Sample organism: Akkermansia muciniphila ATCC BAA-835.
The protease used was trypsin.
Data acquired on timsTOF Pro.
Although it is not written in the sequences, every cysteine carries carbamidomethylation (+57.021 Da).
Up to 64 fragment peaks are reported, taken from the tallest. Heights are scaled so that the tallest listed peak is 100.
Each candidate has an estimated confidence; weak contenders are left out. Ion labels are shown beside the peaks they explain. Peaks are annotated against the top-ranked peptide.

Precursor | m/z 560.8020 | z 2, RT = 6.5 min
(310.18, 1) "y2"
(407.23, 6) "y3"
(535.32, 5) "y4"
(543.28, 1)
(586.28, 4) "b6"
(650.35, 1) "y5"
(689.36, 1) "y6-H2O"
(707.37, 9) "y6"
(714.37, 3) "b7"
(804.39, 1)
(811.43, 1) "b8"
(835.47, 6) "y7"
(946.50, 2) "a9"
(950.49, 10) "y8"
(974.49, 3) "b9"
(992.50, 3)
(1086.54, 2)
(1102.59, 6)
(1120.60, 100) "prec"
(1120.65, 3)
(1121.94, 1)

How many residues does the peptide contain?
Number of residues: 10.

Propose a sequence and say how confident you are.
GLDKGDKPYK, 99%

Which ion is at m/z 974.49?
m/z 974.49 is b9: the first 9 residues (GLDKGDKPY), charge 1+.